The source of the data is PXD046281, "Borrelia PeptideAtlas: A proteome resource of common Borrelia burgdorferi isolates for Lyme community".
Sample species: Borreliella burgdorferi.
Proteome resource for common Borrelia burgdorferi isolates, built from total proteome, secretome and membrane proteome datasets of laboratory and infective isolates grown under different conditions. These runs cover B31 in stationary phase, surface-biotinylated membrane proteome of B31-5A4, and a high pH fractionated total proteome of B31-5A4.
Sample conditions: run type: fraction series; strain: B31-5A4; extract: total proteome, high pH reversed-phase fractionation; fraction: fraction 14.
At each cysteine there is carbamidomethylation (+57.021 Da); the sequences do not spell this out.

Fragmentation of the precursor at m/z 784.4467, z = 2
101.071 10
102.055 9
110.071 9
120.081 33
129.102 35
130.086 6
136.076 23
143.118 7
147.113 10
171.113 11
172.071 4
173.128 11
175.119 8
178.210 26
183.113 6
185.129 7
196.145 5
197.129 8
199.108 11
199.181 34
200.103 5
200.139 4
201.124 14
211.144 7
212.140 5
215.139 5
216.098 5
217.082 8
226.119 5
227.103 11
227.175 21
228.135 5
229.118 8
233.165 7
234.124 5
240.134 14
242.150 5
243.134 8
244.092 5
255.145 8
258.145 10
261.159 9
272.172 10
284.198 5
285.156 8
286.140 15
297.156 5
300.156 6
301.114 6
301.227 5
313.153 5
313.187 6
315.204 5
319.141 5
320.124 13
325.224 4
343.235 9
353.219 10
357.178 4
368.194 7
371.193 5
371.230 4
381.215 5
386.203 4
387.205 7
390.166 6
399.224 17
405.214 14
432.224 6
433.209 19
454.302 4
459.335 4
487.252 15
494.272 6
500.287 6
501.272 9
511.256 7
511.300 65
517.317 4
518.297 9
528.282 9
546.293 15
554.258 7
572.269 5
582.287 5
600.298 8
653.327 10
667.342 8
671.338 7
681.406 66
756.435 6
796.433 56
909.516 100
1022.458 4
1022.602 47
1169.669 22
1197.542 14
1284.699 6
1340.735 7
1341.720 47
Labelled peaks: 175.119: y1+; 272.172: y2+; 511.300: y5+; 681.406: y7+; 796.433: y8+; 909.516: y9+; 1022.602: y10+; 1169.669: y11+; 1284.699: y12+; 1341.720: y13+; 227.175: b2+; 284.198: b3+; 399.224: b4+; 546.293: b5+; 255.145: y2-NH3+; 494.272: y5-NH3+; 381.215: b4-H2O+; 528.282: b5-H2O+; 199.181: a2+; 371.230: a4+; 518.297: a5+; 143.118: internal LG-CO; 171.113: internal LG; 201.124: internal LD-CO; 211.144: internal IP; 229.118: internal LD; 233.165: internal FI-CO; 240.134: internal PAA; 261.159: internal FI; 286.140: internal LGN[Deamidated]; 320.124: internal GN[Deamidated]F; 353.219: internal IPAA; 433.209: internal LGN[Deamidated]F; 120.081: immonium F
First choice: ILGN[Deamidated]FILDGIPAAPR
Confidence in the match: very high
PTMs: deamidation on N4; Chemical formula: C73H118N18O20; Residues whose order the peaks leave open: G9-I10, P11-A13